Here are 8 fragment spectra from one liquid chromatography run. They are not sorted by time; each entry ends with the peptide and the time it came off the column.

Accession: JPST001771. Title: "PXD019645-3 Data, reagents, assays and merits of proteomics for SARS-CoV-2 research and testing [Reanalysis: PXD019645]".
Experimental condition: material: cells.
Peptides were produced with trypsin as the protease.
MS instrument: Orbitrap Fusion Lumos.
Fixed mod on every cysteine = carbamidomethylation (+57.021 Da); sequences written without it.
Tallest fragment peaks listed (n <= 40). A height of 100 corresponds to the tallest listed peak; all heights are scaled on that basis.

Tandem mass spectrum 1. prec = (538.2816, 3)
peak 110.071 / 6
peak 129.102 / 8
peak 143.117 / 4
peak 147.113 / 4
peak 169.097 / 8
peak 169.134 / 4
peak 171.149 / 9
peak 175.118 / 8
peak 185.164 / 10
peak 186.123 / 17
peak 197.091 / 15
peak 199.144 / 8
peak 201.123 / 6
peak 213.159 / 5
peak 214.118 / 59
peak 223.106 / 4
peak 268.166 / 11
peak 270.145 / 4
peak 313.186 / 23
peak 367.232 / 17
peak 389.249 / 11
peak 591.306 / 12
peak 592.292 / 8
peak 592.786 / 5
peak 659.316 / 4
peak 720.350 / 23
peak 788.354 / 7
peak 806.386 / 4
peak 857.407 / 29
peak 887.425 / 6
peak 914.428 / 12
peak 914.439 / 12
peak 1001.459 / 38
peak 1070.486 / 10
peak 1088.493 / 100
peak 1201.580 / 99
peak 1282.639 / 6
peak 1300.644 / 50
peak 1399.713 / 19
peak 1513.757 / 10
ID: VNVVLSSGHESDTLR (confident)
Annotation:
* 175.118 = y1 +R
* 389.249 = y3 +TL
* 591.306 = y5 +SD
* 720.350 = y6 +E
* 857.407 = y7 +H
* 914.428 = y8 +G
* 1001.459 = y9 +S
* 1088.493 = y10 +S
* 1201.580 = y11 +L
* 1300.644 = y12 +V
* 1399.713 = y13 +V
* 1513.757 = y14 +N
* 214.118 = b2 +VN
* 313.186 = b3 +V
* 1070.486 = y10-H2O
* 592.292 = y11-H2O^2
* 1282.639 = y12-H2O
* 197.091 = b2-NH3
* 186.123 = a2
* 171.149 = int(VV-CO)
* 185.164 = int(VL-CO)
* 199.144 = int(VV)
* 201.123 = int(LS)
* 213.159 = int(VL)
* 110.071 = imm H
RT: 7.0 min

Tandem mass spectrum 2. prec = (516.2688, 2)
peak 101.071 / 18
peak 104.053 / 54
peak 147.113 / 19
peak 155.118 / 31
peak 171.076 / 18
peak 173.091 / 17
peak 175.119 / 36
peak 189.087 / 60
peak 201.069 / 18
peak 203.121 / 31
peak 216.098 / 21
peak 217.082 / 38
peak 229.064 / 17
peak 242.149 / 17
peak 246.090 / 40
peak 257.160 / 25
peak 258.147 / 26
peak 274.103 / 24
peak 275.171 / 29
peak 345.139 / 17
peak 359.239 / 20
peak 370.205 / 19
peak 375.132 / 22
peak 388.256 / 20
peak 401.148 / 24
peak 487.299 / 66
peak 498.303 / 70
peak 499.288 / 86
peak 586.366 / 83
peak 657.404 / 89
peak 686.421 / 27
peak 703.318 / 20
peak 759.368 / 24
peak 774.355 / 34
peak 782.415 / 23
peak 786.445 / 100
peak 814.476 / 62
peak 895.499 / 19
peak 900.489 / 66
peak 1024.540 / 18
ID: MNEAVQALR (confident)
Annotation:
* 175.119 = y1 +R
* 359.239 = y3 +AL
* 487.299 = y4 +Q
* 586.366 = y5 +V
* 657.404 = y6 +A
* 786.445 = y7 +E
* 900.489 = y8 +N
* 246.090 = b2 +MN
* 375.132 = b3 +E
* 229.064 = b2-NH3
* 370.205 = int(AVQA)
* 101.071 = imm Q
* 104.053 = imm M
RT: 6.4 min

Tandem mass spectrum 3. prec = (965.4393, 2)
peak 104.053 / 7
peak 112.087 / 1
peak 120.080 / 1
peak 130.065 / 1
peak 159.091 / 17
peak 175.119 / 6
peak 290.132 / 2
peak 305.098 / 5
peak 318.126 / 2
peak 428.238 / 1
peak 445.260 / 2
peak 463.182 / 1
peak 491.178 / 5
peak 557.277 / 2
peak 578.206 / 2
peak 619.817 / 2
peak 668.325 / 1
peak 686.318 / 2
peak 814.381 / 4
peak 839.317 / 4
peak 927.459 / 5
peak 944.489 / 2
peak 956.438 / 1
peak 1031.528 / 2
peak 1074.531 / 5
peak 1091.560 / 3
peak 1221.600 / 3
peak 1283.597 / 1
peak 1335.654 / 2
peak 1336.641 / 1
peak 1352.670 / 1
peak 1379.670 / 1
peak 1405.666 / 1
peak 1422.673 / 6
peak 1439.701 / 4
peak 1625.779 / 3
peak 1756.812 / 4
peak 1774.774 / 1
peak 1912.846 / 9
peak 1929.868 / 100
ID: [+42.0106]-MMWSNFFLQEENRR (confident)
Annotation:
* 175.119 = y1 +R
* 445.260 = y3 +NR
* 944.489 = y7
* 1091.560 = y8 +F
* 619.817 = y9^2 +F
* 1352.670 = y10 +N
* 1439.701 = y11 +S
* 1625.779 = y12 +W
* 1756.812 = y13 +M
* 305.098 = b2 +[+42.0106]-MM
* 491.178 = b3 +W
* 578.206 = b4 +S
* 839.317 = b6 +NF
* 428.238 = y3-NH3
* 557.277 = y4-NH3
* 686.318 = y5-NH3
* 814.381 = y6-NH3
* 927.459 = y7-NH3
* 1074.531 = y8-NH3
* 1221.600 = y9-NH3
* 1335.654 = y10-NH3
* 668.325 = y10-NH3^2
* 1422.673 = y11-NH3
* 463.182 = a3
* 956.438 = precursor-H2O^2
* 1929.868 = precursor
* 290.132 = int(MW-CO)
* 318.126 = int(MW)
* 104.053 = imm M
* 112.087 = imm R-NH3
* 120.080 = imm F
* 159.091 = imm W
RT: 16.5 min

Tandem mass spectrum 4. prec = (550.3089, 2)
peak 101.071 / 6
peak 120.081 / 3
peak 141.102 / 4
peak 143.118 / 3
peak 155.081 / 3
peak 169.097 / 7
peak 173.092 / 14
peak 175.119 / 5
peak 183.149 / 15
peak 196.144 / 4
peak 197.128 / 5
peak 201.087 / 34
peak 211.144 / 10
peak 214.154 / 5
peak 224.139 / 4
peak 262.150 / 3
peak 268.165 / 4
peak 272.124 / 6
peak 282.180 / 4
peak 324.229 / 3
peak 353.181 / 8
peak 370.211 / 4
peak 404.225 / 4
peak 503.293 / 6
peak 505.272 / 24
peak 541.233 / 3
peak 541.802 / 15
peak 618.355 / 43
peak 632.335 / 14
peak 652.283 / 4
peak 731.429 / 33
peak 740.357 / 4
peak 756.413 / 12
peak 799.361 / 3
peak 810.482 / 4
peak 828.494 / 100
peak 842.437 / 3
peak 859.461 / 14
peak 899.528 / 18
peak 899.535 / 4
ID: AEAPLLTQTR (confident)
Annotation:
* 175.119 = y1 +R
* 404.225 = y3 +QT
* 505.272 = y4 +T
* 618.355 = y5 +L
* 828.494 = y7 +PL
* 899.528 = y8 +A
* 201.087 = b2 +AE
* 272.124 = b3 +A
* 810.482 = y7-H2O
* 173.092 = a2
* 141.102 = int(AP-CO)
* 169.097 = int(AP)
* 183.149 = int(PL-CO)
* 211.144 = int(PL)
* 282.180 = int(APL)
* 324.229 = int(PLL)
* 101.071 = imm Q
RT: 7.3 min

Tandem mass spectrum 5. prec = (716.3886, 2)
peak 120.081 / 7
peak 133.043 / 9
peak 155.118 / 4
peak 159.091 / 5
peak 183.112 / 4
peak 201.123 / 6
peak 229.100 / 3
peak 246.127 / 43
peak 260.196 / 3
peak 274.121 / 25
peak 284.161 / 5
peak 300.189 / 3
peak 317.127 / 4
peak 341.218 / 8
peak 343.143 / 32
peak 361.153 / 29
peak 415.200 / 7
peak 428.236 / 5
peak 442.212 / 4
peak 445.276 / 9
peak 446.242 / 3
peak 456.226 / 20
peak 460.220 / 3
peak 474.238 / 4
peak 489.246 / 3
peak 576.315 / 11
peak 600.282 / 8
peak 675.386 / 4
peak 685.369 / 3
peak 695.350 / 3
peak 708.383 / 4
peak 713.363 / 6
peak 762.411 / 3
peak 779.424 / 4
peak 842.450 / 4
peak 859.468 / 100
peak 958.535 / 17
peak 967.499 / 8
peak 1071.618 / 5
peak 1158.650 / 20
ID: CLSLVPSVMGQLK (confident)
Annotation:
* 260.196 = y2 +LK
* 445.276 = y4 +GQ
* 576.315 = y5 +M
* 675.386 = y6 +V
* 762.411 = y7 +S
* 859.468 = y8 +P
* 958.535 = y9 +V
* 1071.618 = y10 +L
* 1158.650 = y11 +S
* 274.121 = b2 +CL
* 361.153 = b3 +S
* 474.238 = b4 +L
* 343.143 = b3-H2O
* 456.226 = b4-H2O
* 133.043 = a1
* 246.127 = a2
* 446.242 = a4
* 183.112 = int(LS-H2O)
* 201.123 = int(LS)
* 284.161 = int(VPS)
* 300.189 = int(SLV)
* 317.127 = int(MGQ)
* 415.200 = int(PSVM)
* 600.282 = int(PSVMGQ)
RT: 13.6 min

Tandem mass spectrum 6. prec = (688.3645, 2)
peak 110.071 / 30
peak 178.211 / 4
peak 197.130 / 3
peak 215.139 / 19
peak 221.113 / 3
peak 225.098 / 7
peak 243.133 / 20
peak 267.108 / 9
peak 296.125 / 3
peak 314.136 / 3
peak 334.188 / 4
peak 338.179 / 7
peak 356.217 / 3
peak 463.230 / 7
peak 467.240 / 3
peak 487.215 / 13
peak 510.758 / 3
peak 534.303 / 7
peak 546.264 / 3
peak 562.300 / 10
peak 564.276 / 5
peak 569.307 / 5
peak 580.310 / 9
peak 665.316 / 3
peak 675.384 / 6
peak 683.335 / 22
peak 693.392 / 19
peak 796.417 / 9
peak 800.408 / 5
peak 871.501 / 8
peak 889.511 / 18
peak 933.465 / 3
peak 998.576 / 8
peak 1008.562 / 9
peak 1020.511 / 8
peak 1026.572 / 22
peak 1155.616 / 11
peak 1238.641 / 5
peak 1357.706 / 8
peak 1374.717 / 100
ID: ELISHLPVHETT (confident)
Annotation:
* 221.113 = y2 +TT
* 487.215 = y4 +HE
* 683.335 = y6 +PV
* 796.417 = y7 +L
* 467.240 = y8^2 +H
* 1020.511 = y9 +S
* 510.758 = y9^2
* 243.133 = b2 +EL
* 356.217 = b3 +I
* 580.310 = b5 +SH
* 693.392 = b6 +L
* 889.511 = b8 +PV
* 1026.572 = b9 +H
* 1155.616 = b10 +E
* 562.300 = b5-H2O
* 675.384 = b6-H2O
* 871.501 = b8-H2O
* 1008.562 = b9-H2O
* 569.307 = b10-H2O^2
* 1238.641 = b11-H2O
* 215.139 = a2
* 998.576 = a9
* 197.130 = int(PV)
* 225.098 = int(SH)
* 267.108 = int(HE)
* 334.188 = int(PVH)
* 338.179 = int(ISH)
* 463.230 = int(PVHE)
* 564.276 = int(PVHET)
* 110.071 = imm H
RT: 8.1 min

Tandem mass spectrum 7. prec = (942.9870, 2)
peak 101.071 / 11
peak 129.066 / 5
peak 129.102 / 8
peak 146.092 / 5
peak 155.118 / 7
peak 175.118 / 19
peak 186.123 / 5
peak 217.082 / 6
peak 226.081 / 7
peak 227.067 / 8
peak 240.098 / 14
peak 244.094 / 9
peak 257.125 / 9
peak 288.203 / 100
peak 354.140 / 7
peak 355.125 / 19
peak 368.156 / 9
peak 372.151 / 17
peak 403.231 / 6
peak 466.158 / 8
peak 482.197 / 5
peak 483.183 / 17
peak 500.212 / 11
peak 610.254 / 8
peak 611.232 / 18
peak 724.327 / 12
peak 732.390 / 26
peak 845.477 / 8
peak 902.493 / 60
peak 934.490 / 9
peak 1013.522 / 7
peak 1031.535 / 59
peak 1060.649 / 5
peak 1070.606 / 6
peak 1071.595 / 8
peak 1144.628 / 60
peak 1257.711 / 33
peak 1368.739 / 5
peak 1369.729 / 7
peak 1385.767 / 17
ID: QDQQQLLEGISELDIR (confident)
Annotation:
* 175.118 = y1 +R
* 288.203 = y2 +I
* 403.231 = y3 +D
* 732.390 = y6 +SEL
* 845.477 = y7 +I
* 902.493 = y8 +G
* 1031.535 = y9 +E
* 1144.628 = y10 +L
* 1257.711 = y11 +L
* 1385.767 = y12 +Q
* 244.094 = b2 +QD
* 372.151 = b3 +Q
* 500.212 = b4 +Q
* 1013.522 = y9-H2O
* 1368.739 = y12-NH3
* 226.081 = b2-H2O
* 227.067 = b2-NH3
* 354.140 = b3-H2O
* 355.125 = b3-NH3
* 482.197 = b4-H2O
* 483.183 = b4-NH3
* 610.254 = b5-H2O
* 611.232 = b5-NH3
* 724.327 = b6-NH3
* 101.071 = a1
* 934.490 = precursor-NH3^2
* 217.082 = int(SE)
* 257.125 = int(QQ)
RT: 14.5 min

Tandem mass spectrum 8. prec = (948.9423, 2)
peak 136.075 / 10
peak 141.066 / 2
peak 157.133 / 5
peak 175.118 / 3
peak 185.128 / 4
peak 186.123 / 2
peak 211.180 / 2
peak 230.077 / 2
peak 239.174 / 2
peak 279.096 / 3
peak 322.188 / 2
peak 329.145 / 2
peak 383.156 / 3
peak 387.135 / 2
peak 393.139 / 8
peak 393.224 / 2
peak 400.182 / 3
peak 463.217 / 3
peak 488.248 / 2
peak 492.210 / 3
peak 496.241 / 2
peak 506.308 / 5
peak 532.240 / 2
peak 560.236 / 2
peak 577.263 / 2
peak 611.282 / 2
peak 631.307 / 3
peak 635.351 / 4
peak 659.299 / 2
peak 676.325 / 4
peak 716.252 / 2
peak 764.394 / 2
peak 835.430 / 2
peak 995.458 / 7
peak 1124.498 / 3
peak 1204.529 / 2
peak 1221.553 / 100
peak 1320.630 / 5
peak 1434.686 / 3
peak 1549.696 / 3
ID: ALYDNVPECAEELAFR (confident)
Annotation:
* 175.118 = y1 +R
* 322.188 = y2 +F
* 393.224 = y3 +A
* 506.308 = y4 +L
* 635.351 = y5 +E
* 764.394 = y6 +E
* 835.430 = y7 +A
* 995.458 = y8 +C
* 1124.498 = y9 +E
* 1221.553 = y10 +P
* 611.282 = y10^2
* 1320.630 = y11 +V
* 1549.696 = y13 +DN
* 185.128 = b2 +AL
* 463.217 = b4 +YD
* 577.263 = b5 +N
* 676.325 = b6 +V
* 1204.529 = y10-NH3
* 560.236 = b5-NH3
* 659.299 = b6-NH3
* 157.133 = a2
* 230.077 = int(DN)
* 279.096 = int(YD)
* 329.145 = int(DNV)
* 387.135 = int(PEC)
* 393.139 = int(YDN)
* 492.210 = int(YDNV)
* 716.252 = int(PECAEE)
* 136.075 = imm Y
RT: 13.6 min